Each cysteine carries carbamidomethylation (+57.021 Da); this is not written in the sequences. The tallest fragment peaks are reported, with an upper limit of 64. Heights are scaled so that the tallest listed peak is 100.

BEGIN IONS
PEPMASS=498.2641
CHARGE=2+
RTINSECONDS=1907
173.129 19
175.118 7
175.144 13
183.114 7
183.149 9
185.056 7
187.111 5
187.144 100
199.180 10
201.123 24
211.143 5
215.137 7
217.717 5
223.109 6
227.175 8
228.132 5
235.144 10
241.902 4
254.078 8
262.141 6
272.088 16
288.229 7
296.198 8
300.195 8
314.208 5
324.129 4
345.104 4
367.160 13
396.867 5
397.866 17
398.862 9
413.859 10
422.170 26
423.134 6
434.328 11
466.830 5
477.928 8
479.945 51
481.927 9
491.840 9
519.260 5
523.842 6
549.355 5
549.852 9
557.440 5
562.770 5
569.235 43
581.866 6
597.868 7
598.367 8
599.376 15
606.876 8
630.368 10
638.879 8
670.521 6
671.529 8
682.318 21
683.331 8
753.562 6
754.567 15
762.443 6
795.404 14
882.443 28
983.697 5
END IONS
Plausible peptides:
1. ISLIFCDK (0.99)
Modified residues: only the fixed ones
Formula: C45H74N10O13S
Error: -2.1 ppm
Explained intensity: 28%
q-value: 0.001
From protein: Interferon alpha-1/2-like (LOC101677422, M3Z715)
Residues: 47-54
Annotation:
m/z 173.129: a2
m/z 183.114: b2-18
m/z 201.123: b2
m/z 262.141: y2
m/z 296.198: b3-18
m/z 314.208: b3
m/z 422.170: y3
m/z 423.134: int FCD
m/z 569.235: y4
m/z 682.318: y5
m/z 795.404: y6
m/z 882.443: y7

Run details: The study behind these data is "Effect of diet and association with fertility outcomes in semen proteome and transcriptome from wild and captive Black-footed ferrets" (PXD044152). Source organism: Mustela nigripes. Recorded for this sample: material: semen (pooled by diet group); method: C18 nanoLC 60 min, Orbitrap Exploris 480, data-dependent acquisition. The proteins underwent trypsin digestion.